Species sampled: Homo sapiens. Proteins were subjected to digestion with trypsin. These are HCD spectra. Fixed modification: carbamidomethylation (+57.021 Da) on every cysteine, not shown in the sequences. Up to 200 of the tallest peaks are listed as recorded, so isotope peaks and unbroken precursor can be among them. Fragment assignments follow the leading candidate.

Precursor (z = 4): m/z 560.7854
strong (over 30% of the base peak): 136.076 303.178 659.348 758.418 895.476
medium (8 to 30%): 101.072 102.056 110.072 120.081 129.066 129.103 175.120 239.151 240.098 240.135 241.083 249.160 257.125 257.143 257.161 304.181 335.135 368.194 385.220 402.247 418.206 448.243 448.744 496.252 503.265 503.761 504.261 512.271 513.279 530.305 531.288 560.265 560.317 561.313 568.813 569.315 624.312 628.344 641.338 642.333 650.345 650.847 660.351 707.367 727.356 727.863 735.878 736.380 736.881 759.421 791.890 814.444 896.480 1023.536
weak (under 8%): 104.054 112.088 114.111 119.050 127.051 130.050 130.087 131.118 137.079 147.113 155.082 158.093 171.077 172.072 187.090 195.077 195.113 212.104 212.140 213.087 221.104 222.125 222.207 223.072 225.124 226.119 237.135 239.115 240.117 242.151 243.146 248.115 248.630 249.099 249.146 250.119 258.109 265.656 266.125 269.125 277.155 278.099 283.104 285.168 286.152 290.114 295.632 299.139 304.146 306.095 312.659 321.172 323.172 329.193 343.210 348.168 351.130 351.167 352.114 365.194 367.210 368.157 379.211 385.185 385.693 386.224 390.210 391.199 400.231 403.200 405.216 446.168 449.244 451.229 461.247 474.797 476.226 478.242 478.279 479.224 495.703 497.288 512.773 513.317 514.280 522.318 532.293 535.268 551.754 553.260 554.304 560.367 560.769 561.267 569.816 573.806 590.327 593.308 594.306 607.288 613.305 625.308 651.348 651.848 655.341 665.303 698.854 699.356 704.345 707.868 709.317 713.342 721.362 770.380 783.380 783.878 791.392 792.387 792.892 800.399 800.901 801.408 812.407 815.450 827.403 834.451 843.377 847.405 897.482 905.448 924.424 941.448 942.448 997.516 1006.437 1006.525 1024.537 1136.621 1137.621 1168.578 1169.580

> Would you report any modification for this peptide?
No.

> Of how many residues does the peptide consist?
It contains 18 residues.

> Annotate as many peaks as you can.
ion	m/z
y1	175.120
y2	303.178
y3	418.206
y4	531.288
y5	659.348
y6	758.418
y7	895.476
y7++	448.243
y8	1023.536
y8++	512.271
y9	1136.621
y9++	568.813
y10++	650.345
y11++	707.367
y12++	735.878
y13++	800.399
b2	257.161
b3	385.220
b4	513.279
b4++	257.143
b5	641.338
b5++	321.172
b6	770.380
b6++	385.693
b7	827.403
b8	941.448
b13++	791.392
y1-NH3	158.093
y2-H2O	285.168
y2-NH3	286.152
y8-H2O++	503.265
y8-NH3++	503.761
y11-NH3++	698.854
y13-NH3++	791.890
b2-H2O	239.151
b2-NH3	240.135
b2-H2O++	120.081
b3-H2O	367.210
b3-NH3	368.194
b4-NH3	496.252
b4-NH3++	248.630
b5-NH3	624.312
b5-NH3++	312.659
b8-NH3	924.424
internal GN	172.072
internal HV	237.135
internal QE-H2O	240.098
internal LQ	242.151
internal YL-CO	249.160
internal QQ	257.125
internal QE	258.109
internal QH	266.125
internal YL	277.155
internal GNY	335.135
internal QHV	365.194
internal LQH	379.211
internal QQQ	385.185
internal NYL	391.199
internal YLQ	405.216
internal LQHV	478.279
imm Q	101.072
imm E	102.056
imm H	110.072
imm R-NH3	112.088
imm Y	136.076
imm Y isotope	137.079
y2 isotope	304.181
b3 isotope	386.224
y7++ isotope	448.744
y7++ 2nd isotope	449.244
y8-NH3++ isotope	504.261
y8++ isotope	512.773
b4 isotope	514.280
y4 isotope	532.293
y9++ isotope	569.315
y9++ 2nd isotope	569.816
y10++ isotope	650.847
y10++ 2nd isotope	651.348
y10++ 3rd isotope	651.848
y5 isotope	660.351
y11-NH3++ isotope	699.356
y11++ isotope	707.868
y12++ isotope	736.380
y12++ 2nd isotope	736.881
y6 isotope	759.421
y13-NH3++ isotope	792.387
y13-NH3++ 2nd isotope	792.892
y13++ isotope	800.901
y13++ 2nd isotope	801.408
y7 isotope	896.480
y7 2nd isotope	897.482
b8 isotope	942.448
y8 isotope	1024.537
y9 isotope	1137.621

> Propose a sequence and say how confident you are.
KQQQQEGNYLQHVQLDQR
Chance of being right: 99%
Also possible: -